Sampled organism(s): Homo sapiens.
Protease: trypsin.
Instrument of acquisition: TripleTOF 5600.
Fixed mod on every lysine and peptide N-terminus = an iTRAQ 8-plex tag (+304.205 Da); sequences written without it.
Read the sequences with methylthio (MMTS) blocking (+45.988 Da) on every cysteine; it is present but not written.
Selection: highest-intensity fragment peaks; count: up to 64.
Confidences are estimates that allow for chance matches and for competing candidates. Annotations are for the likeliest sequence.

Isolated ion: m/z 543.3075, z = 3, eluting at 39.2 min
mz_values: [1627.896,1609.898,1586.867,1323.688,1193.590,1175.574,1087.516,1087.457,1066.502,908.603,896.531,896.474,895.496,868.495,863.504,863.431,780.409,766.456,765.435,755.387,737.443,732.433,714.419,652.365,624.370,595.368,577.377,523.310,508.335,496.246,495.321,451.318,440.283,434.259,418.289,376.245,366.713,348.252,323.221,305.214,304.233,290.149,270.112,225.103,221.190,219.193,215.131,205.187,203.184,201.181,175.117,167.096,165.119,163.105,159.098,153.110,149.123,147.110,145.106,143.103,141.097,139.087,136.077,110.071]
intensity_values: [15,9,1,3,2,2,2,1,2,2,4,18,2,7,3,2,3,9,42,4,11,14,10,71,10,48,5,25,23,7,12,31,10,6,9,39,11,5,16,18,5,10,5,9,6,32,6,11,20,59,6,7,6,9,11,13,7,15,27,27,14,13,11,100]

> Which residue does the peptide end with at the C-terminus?
Lysine (K)

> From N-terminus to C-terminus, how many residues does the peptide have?
A total of 9 residues.

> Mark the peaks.
y1 +K at 451.32 | y2 +G at 508.34 | y3 +S at 595.37 | y4 +H at 732.43 | y4++ at 366.71 | b1 +A at 376.25 | b2 +F at 523.31 | b3 +E at 652.37 | b4 +L at 765.44 | b5 +M at 896.47 | y4-H2O at 714.42 | a1 at 348.25 | a2 at 495.32 | a3 at 624.37 | a4 at 737.44 | p at 1627.90 | immonium H at 110.07

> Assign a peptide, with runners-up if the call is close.
1. AFELMHSGK | 99%

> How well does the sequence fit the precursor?
theoretical_mz=543.3077; error=-0.4 ppm.

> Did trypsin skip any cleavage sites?
None.

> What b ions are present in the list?
b1, b2, b3, b4 and b5.

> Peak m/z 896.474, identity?
m/z 896.474 is identified as b5, representing the first 5 residues (AFELM), charge 1+.